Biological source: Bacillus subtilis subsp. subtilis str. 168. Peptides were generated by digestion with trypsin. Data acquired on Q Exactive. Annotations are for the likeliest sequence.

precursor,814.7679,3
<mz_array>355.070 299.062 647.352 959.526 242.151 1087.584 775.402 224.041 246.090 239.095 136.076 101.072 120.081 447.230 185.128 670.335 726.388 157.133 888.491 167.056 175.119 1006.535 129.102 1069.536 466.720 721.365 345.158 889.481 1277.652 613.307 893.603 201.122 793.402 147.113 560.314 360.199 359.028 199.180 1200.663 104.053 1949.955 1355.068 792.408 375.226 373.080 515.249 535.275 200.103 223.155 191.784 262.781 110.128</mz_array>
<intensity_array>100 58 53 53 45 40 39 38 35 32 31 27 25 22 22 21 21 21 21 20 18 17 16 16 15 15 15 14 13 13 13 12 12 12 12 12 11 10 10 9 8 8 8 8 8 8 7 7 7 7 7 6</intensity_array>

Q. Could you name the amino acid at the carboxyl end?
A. Arginine (R)

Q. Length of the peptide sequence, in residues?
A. Residues: 22.

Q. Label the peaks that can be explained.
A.
immonium Q 101.072
immonium M 104.053
y_1 175.119
b_2 246.090
b_3 345.158
y_3 360.199
y_4 447.230
y_5 560.314
y_6 647.352
y_7 775.402
y_8 888.491
y_9 959.526
y_10 1087.584
y_11 1200.663

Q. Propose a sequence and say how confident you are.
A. MNVTNWAALLQLQALQSISNAR
Certainty: 0.99

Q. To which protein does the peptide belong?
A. Bifunctional muramidase/murein lytic transglycosylase (cwlQ, A0AAP2M2H1), residues 1 to 22.

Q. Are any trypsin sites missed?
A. None were missed.